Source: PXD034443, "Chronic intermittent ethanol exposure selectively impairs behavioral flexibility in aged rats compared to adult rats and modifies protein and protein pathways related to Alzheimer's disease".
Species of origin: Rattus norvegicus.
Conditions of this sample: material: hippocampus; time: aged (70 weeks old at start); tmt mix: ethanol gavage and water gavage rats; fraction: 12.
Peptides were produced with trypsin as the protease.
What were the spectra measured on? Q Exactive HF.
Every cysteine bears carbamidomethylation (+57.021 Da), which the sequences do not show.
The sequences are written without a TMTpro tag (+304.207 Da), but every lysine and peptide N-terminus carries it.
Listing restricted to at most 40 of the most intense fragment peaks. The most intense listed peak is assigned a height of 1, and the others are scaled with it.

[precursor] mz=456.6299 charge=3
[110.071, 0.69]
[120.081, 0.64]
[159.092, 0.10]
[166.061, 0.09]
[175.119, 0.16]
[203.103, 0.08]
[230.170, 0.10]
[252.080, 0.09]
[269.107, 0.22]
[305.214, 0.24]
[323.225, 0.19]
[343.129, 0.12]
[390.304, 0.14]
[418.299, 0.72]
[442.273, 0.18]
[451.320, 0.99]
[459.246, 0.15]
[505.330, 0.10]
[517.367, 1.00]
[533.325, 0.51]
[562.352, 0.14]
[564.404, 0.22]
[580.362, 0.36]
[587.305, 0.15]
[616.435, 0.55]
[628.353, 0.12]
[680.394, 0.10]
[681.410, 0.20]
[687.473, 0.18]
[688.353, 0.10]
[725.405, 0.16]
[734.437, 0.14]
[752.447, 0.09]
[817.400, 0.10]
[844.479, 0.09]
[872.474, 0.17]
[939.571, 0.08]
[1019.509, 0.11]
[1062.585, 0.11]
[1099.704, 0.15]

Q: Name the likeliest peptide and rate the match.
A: LVVATEK
Posterior probability: 99%

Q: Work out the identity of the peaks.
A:
mz,ion
305.214,cleaved tag
390.304,a1
418.299,b1
451.320,y1
517.367,b2
562.352,y2-H2O
580.362,y2
616.435,b3
681.410,y3
687.473,b4
734.437,y4-H2O
752.447,y4
Probably co-isolated: LDFTQFHR, 3+, precursor 456.58. Ions: y1 175.119, y3 459.246, b2 533.325, y4 587.305, b3 680.394, y5 688.353